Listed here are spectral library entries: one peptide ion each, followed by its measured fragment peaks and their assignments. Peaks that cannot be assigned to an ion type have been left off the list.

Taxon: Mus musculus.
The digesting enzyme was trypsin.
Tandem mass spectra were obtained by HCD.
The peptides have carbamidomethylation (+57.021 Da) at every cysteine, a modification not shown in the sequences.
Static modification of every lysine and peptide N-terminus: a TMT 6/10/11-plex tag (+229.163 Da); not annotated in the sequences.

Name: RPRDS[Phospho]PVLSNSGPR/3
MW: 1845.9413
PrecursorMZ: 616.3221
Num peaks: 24
112.088 10 Imm-R-NH3
158.093 5 y1-NH3
169.134 24 int(PV-CO)
175.120 13 y1
197.129 5 int(PV)
230.171 10 intact tag
255.146 16 y2-NH3
311.704 8 b3-NH3^2+
312.168 9 y3-NH3
320.217 18 b3^2+
329.193 3 y3
369.218 15 b4-NH3^2+
377.731 16 b4^2+
412.241 35 b5-H3PO4^2+
583.664 100 parent-H3PO4^3+
598.323 4 int(PVLSNS)
682.358 10 y13-H3PO4^2+
730.386 22 y7
739.408 4 b12-H3PO4^2+
829.458 4 y8
908.500 4 y9-H2O
926.508 45 y9
995.532 17 y10-H3PO4
1110.549 7 y11-H3PO4
Estimated probability: 99%

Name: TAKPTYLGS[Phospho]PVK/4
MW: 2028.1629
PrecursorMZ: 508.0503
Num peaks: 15
136.076 56 Imm-Y
230.171 59 intact tag
286.702 7 y3^2+
349.725 11 y5-H3PO4^2+
376.277 100 y1
380.261 90 b3^2+
470.307 10 b5-H2O^2+
470.808 11 b5-H2O^2+ iso1
475.347 72 y2
479.313 66 b5^2+
560.843 52 b6^2+
561.345 71 b6^2+ iso1
617.385 21 b7^2+
617.887 31 b7^2+ iso1
698.442 25 y5-H3PO4
Estimated probability: 99%

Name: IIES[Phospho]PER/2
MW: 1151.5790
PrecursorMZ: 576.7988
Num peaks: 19
112.088 9 Imm-R-NH3
158.093 7 y1-NH3
175.120 55 y1
199.108 2 int(PE-CO)
227.103 3 int(PE)
230.171 39 intact tag
315.260 18 a1
343.256 32 b1
384.189 9 y3-NH3
401.216 32 y3
428.345 2 a2
456.340 20 b2
470.237 5 y4-H3PO4
527.810 100 parent-H3PO4^2+
557.387 6 a3
585.383 12 b3
599.279 3 y5-H3PO4
654.404 21 b4-H3PO4
712.362 9 y6-H3PO4
Estimated probability: 95%

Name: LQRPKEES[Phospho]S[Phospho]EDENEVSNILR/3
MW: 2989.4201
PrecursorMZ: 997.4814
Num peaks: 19
102.056 14 Imm-E
112.088 13 Imm-R-NH3
158.093 15 y1-NH3
175.120 85 y1
230.171 100 intact tag
271.177 16 y2-NH3
343.255 13 b1
471.315 13 b2
602.364 17 y5
605.888 23 b6^2+
627.415 18 b3
670.412 20 b7^2+
670.911 27 b7^2+ iso1
701.432 21 y6
704.924 19 b8-H3PO4^2+
944.511 46 y8
1055.549 15 y9-H2O
1073.562 42 y9
1188.594 13 y10
Estimated probability: 99%